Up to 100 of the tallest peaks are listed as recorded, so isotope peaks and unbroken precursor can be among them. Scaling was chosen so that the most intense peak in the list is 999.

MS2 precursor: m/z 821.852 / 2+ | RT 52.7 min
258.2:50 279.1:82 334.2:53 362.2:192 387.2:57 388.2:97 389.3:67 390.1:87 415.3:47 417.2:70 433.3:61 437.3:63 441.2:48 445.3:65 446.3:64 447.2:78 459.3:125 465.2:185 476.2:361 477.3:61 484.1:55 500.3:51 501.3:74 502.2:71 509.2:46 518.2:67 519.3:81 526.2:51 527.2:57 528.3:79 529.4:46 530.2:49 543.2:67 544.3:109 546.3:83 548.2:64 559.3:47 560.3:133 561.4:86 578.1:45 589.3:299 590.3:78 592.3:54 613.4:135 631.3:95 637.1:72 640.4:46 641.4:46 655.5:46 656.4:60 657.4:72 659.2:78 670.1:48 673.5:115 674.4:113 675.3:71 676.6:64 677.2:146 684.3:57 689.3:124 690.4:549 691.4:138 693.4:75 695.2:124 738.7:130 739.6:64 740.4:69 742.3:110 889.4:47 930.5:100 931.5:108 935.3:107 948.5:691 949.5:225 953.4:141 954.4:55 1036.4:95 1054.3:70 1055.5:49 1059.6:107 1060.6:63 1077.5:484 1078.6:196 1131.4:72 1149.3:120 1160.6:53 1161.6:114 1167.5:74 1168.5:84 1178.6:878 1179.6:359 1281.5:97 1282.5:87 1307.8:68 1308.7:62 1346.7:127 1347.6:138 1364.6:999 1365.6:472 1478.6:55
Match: MM[Oxidation]GETEEETLNSQK 70% / M[Oxidation]MGETEEETLNSQK 30%
Organism: Bdellovibrio bacteriovorus; Measured neutral mass: 1641.689 Da
Labelled peaks for the first candidate: [(258.2, "y2-NH3"), (279.1, "b2"), (362.2, "y3"), (447.2, "b4-H2O"), (459.3, "y4-NH3"), (465.2, "b4"), (476.2, "y4"), (477.3, "y4 13C"), (548.2, "b5-H2O"), (589.3, "y5"), (590.3, "y5 13C"), (677.2, "b6-H2O"), (690.4, "y6"), (691.4, "y6 13C"), (695.2, "b6"), (930.5, "y8-H2O"), (931.5, "y8-NH3"), (935.3, "b8-H2O"), (948.5, "y8"), (949.5, "y8 13C"), (953.4, "b8"), (954.4, "b8 13C"), (1036.4, "b9-H2O"), (1054.3, "b9"), (1055.5, "b9 13C"), (1059.6, "y9-H2O"), (1060.6, "y9-H2O 13C"), (1077.5, "y9"), (1078.6, "y9 13C"), (1160.6, "y10-H2O"), (1161.6, "y10-NH3"), (1167.5, "b10"), (1178.6, "y10"), (1179.6, "y10 13C"), (1281.5, "b11"), (1282.5, "b11 13C"), (1346.7, "y12-H2O"), (1347.6, "y12-NH3"), (1364.6, "y12"), (1365.6, "y12 13C"), (1478.6, "b13-H2O")]

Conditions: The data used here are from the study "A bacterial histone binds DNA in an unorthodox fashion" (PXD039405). Experimental condition: organism: Bdellovibrio bacteriovorus; material: cells; extract: sucrose gradient top fraction (soluble cytosolic proteins); method: LTQ Orbitrap Velos, CID, 120 min stepped gradient. Proteins were proteolysed with trypsin. Fragmentation = CID. Fragment masses are of low resolution, good to about 0.5 m/z.